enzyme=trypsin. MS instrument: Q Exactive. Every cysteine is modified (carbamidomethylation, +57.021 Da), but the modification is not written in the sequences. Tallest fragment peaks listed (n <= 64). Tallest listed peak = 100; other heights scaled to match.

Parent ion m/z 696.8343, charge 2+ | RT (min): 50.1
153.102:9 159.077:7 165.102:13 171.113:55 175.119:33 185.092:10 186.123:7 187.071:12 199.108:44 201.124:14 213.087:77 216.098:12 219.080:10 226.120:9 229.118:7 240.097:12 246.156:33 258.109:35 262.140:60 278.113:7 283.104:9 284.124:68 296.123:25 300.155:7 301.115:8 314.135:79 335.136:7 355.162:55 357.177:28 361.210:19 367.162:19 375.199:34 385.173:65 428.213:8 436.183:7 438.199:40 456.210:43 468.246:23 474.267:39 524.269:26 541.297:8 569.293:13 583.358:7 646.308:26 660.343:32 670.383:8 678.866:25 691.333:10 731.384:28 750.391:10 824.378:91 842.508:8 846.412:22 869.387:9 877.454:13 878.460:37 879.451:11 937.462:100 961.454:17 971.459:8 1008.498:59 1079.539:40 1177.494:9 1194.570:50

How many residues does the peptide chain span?
13 residues long.

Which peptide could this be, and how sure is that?
TPDAAIEGNYVDK, confident

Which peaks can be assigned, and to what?
* 937.462 = y8+
* 824.378 = y7+
* 314.135 = b3+
* 213.087 = internal PD
* 284.124 = internal PDA
* 385.173 = b4+
* 262.140 = y2+
* 1008.498 = y9+
* 355.162 = internal PDAA
* 171.113 = a2+
* 1194.570 = y11+
* 199.108 = b2+
* 456.210 = b5+
* 438.199 = b5-H2O+
* 1079.539 = y10+
* 258.109 = internal DAA
* 357.177 = a4+
* 646.308 = y12++
* 524.269 = y4+
* 296.123 = b3-H2O+
* 468.246 = internal PDAAI
* 367.162 = b4-H2O+
* 361.210 = y3+
* 569.293 = b6+
* 187.071 = internal DA
* 185.092 = internal PD-CO
* 283.104 = internal EGN-H2O
* 301.115 = internal EGN
* 428.213 = a5+
* 541.297 = a6+
* 159.077 = internal DA-CO
* 278.113 = internal NY
* 335.136 = internal GNY
* 300.155 = internal IEG
Looks chimeric with: SDNNDDAWVEAR/2 at m/z 696.29, with y1+ 175.119, y2+ 246.156, y3+ 375.199, y4+ 474.267, y5+ 660.343, y6+ 731.384, y7+ 846.412